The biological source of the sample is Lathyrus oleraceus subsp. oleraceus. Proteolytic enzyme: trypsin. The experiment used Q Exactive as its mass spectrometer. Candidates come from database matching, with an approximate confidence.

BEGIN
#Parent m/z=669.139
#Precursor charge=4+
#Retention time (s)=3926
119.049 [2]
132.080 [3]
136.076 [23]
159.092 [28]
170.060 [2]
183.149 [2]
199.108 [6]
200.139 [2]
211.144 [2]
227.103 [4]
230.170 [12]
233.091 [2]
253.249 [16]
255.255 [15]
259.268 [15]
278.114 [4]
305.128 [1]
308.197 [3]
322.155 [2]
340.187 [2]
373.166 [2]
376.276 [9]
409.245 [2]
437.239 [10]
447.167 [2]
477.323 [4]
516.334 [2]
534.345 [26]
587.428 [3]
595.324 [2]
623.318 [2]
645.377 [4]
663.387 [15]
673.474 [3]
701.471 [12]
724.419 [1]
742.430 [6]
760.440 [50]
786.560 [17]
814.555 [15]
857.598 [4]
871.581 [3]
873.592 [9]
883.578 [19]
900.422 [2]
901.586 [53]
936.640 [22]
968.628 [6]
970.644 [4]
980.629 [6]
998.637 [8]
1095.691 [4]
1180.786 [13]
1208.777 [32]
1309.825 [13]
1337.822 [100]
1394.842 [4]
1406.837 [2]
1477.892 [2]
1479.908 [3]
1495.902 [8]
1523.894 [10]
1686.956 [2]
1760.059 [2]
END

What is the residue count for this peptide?
17 residues in total.

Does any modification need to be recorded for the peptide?
Yep: a TMT 6/10/11-plex tag on the N-terminus, a TMT 6/10/11-plex tag on K1 and a TMT 6/10/11-plex tag on K17.

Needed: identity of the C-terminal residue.
Lysine, i.e. K.

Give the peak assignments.
  136.076 immonium Y
  159.092 immonium W
  183.149 internal PL-CO
  199.108 internal PE-CO
  211.144 internal PL
  227.103 internal PE
  230.170 intact tag
  278.114 internal YN
  308.197 internal PPL
  340.187 internal PLE
  376.276 y1
  437.239 internal PPLE
  477.323 y2
  516.334 y3-H2O
  534.345 y3
  587.428 b1
  623.318 internal PPLEW
  645.377 y4-H2O
  663.387 y4
  673.474 a2
  701.471 b2
  742.430 y5-H2O
  760.440 y5
  786.560 a3
  814.555 b3
  873.592 a4
  883.578 b4-H2O
  901.586 b4
  970.644 a5
  980.629 b5-H2O
  998.637 b5
  1095.691 b6
  1180.786 a7
  1208.777 b7
  1309.825 a8
  1337.822 b8
  1495.902 a9
  1523.894 b9
  1686.956 b10

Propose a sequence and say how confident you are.
1. (tmt)-K(tmt)NISPPLEWYNLPEGTK(tmt) (prob. 99%)